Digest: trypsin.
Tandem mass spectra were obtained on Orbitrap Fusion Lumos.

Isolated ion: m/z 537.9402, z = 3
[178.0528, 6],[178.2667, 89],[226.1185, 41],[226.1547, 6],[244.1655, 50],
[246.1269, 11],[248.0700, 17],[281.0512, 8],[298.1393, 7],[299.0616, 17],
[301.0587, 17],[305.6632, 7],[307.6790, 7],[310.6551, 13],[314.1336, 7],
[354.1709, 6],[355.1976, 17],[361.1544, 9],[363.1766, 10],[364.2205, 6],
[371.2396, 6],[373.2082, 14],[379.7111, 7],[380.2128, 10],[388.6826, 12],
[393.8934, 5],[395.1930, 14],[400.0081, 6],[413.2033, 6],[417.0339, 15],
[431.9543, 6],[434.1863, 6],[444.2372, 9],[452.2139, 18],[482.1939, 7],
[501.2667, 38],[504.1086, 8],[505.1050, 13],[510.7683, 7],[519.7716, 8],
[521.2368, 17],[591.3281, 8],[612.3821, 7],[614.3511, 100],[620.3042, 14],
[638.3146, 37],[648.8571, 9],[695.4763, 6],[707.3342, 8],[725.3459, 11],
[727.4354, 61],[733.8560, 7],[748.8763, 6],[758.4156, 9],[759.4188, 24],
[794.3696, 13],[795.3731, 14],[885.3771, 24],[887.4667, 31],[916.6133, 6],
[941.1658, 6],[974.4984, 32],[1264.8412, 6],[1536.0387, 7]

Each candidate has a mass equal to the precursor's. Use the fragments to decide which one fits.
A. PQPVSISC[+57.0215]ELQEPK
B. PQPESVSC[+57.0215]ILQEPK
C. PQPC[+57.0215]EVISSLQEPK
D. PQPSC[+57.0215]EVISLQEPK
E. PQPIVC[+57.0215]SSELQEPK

The answer is B.

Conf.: confident
Ions assigned:
y2: 244.1655
y3: 373.2082
y4: 501.2667
y5: 614.3511
y5^2: 307.6790
y6: 727.4354
y6^2: 364.2205
y7: 887.4667
y7^2: 444.2372
y8: 974.4984
b2: 226.1185
b4: 452.2139
b6: 638.3146
b7: 725.3459
b8: 885.3771
y2-18: 226.1547
y3-18: 355.1976
y13-18^2: 748.8763
b5-18: 521.2368
b6-18: 620.3042
b7-18: 707.3342
internal SC[+57.0215]: 248.0700
internal PES: 314.1336
internal SC[+57.0215]I: 361.1544
internal PESV: 413.2033